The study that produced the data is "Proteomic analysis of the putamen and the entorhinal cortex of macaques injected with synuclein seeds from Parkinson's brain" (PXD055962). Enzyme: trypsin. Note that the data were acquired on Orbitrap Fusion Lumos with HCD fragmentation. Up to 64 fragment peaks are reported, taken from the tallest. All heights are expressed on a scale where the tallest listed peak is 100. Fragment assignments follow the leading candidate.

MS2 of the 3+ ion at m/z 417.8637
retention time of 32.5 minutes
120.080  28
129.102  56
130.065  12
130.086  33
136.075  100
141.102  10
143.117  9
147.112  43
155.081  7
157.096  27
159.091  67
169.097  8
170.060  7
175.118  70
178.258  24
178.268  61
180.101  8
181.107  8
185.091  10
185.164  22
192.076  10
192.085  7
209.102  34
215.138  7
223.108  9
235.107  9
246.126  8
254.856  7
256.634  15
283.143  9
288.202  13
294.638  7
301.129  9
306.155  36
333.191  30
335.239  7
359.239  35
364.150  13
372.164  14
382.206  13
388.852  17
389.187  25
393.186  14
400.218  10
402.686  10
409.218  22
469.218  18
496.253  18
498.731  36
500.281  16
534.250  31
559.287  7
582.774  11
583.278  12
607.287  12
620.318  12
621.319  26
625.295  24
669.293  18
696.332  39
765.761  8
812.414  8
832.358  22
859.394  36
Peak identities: 147.112 = y1; 333.191 = y2; 496.253 = y3; 625.295 = y4; 696.332 = y5; 859.394 = y6; 498.731 = y7++; 534.250 = y8++; 582.774 = y9++; 388.852 = y9+++; 185.091 = b2; 393.186 = b4; 129.102 = y1-H2O; 130.086 = y1-NH3; 607.287 = y4-H2O; 157.096 = a2; 306.155 = int. PAH; 364.150 = int. YAE; 372.164 = int. AHY; 469.218 = int. PAHY; 669.293 = int. PAHYAE; 136.075 = imm Y; 159.091 = imm W; 583.278 = y9++ iso1
Top candidate: SPAHYAEYWK (99%)
Modified residues: none
Calculated monoisotopic mass: 1250.5720 Da
Share of listed intensity explained: 53%
Bond coverage: 9 of 9
Observed mass: 1250.569 Da
Order not shown by the fragments: none